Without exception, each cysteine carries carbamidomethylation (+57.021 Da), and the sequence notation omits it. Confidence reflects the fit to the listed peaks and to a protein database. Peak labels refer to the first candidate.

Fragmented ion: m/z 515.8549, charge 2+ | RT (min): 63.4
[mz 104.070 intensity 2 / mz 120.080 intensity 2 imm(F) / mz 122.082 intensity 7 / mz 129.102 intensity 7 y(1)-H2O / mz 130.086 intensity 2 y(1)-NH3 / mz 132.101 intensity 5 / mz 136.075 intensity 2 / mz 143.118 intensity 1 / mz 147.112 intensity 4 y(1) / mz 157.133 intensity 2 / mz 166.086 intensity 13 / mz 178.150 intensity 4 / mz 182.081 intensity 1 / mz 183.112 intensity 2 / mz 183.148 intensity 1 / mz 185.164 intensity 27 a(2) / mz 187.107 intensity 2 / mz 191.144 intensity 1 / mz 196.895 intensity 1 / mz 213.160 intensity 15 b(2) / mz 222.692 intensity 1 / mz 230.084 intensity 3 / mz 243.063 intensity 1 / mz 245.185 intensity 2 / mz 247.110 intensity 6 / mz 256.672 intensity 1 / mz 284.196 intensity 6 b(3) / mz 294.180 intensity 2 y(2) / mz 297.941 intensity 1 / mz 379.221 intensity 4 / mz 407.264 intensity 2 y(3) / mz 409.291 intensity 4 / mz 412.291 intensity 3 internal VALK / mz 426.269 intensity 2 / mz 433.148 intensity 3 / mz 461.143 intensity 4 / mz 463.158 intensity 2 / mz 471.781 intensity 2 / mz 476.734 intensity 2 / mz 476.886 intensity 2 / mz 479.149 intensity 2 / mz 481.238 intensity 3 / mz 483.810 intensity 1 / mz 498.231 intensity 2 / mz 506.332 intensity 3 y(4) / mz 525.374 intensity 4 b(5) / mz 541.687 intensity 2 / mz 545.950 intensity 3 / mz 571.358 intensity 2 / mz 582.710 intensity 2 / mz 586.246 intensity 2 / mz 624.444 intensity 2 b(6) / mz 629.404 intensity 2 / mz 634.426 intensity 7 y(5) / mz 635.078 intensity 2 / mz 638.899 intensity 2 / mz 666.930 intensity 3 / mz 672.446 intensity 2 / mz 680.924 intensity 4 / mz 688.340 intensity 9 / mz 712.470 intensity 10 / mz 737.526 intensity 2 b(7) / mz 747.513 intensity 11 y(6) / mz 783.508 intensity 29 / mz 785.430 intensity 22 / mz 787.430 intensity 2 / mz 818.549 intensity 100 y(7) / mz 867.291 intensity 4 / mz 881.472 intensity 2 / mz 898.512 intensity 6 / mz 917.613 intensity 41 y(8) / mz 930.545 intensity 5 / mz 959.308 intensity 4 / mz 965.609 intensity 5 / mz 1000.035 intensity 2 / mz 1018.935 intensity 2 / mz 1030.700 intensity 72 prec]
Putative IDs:
1) IVALKVLFK 99%
Molecular formula: C52H91N11O10 | Error: +0.2 ppm | Explained intensity: 59% | Bonds covered: 8 of 8 | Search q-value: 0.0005 | Measured neutral mass: 1029.695 Da

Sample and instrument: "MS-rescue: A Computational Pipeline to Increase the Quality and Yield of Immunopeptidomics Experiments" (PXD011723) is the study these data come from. Taxon: Homo sapiens. Immunopeptidomics of the Jurkat T-cell leukemia line, in which HLA class I peptides were isolated after cell lysis with different detergents at concentrations above or below their critical micelle concentration. The data serve to test a computational pipeline that refines peptide-spectrum assignment using the HLA allele binding specificities of the cell line. Detergent lysis, W6/32 anti-HLA class I immunoprecipitation, acid elution, reversed-phase prefractionation pooled into two fractions (odd/even), nano-UPLC-MS/MS on Orbitrap Fusion Lumos, unspecific cleavage, label-free. There was no protease digestion in this experiment. The measurements were made on Orbitrap Fusion Lumos.